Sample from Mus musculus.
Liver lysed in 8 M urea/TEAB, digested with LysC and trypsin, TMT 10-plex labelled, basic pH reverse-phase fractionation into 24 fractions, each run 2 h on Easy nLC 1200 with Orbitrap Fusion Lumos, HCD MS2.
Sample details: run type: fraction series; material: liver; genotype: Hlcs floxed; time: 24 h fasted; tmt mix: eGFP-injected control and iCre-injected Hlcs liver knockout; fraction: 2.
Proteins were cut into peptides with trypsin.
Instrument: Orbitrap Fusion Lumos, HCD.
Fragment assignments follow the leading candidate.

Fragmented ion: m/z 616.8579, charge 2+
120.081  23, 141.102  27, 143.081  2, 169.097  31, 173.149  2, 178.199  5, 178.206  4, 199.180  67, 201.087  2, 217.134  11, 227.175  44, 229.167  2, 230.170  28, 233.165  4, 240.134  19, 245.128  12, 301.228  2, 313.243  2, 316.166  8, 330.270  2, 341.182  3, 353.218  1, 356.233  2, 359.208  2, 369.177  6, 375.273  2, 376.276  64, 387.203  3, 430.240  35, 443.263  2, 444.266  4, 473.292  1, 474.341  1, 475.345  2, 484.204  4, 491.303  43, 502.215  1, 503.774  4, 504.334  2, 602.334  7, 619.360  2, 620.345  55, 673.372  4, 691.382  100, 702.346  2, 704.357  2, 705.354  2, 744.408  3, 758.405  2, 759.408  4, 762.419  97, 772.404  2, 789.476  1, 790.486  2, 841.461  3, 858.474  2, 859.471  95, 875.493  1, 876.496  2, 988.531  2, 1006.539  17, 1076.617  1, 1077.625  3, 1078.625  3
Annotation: imm(F) 120.081 | internal PA-28 141.102 | internal AA 143.081 | internal PA 169.097 | a2 199.180 | internal AE 201.087 | internal FP-28 217.134 | b2 227.175 | tag ion 230.170 | internal PAA 240.134 | internal FP 245.128 | internal FPA 316.166 | b3-18 356.233 | internal PAAE 369.177 | y1 376.276 | internal FPAA 387.203 | y6^2 430.240 | y2-18 473.292 | internal PAAED 484.204 | y2 491.303 | y7^2 503.774 | y3-18 602.334 | y3 620.345 | y4-18 673.372 | y4 691.382 | y5-18 744.408 | y5 762.419 | y6-18 841.461 | y6 859.471 | y7-18 988.531 | y7 1006.539
Possible peptides:
* IIFPAAEDK(tmt) [0.99]
Mods: a TMT 6/10/11-plex tag on K9
Precursor error: -0.2 ppm
Explained intensity: 92%
Bond coverage: 7 of 8
Order not shown by the fragments: none